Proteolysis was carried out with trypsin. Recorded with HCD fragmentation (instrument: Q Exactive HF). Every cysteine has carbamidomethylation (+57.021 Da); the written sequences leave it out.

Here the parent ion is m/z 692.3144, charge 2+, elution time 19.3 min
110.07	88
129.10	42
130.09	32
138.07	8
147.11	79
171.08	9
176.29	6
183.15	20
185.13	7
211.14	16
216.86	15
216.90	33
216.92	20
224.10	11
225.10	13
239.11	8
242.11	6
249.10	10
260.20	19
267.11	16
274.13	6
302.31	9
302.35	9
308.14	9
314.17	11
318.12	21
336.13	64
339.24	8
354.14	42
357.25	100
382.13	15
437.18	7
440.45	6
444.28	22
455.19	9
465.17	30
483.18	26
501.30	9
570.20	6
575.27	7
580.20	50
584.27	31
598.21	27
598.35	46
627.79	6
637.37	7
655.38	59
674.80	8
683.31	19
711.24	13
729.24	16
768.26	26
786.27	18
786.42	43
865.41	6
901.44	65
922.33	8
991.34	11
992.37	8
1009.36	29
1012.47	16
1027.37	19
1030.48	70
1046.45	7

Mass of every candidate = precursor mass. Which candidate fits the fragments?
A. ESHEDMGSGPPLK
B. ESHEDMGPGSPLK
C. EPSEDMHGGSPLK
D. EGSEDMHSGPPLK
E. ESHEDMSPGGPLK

B = ESHEDMGPGSPLK.

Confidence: 0.99
Fragment annotation: [(110.07, "immonium H"), (129.10, "y1-H2O"), (130.09, "y1-NH3"), (147.11, "y1"), (183.15, "int PL-CO"), (211.14, "int PL"), (224.10, "int PGS-H2O"), (225.10, "int SH"), (239.11, "int HE-CO"), (242.11, "int PGS"), (249.10, "int HE-H2O"), (260.20, "y2"), (267.11, "int HE"), (336.13, "b3-H2O"), (339.24, "y3-H2O"), (354.14, "b3"), (357.25, "y3"), (382.13, "int HED"), (444.28, "y4"), (455.19, "a4"), (465.17, "b4-H2O"), (483.18, "b4"), (501.30, "y5"), (575.27, "y11-H2O²⁺"), (580.20, "b5-H2O"), (584.27, "y11²⁺"), (598.21, "b5"), (598.35, "y6"), (627.79, "y12²⁺"), (637.37, "y7-H2O"), (655.38, "y7"), (683.31, "p-H2O²⁺"), (711.24, "b6-H2O"), (729.24, "b6"), (768.26, "b7-H2O"), (786.27, "b7"), (786.42, "y8"), (901.44, "y9"), (922.33, "b9-H2O"), (1009.36, "b10-H2O"), (1012.47, "y10-H2O"), (1027.37, "b10"), (1030.48, "y10")]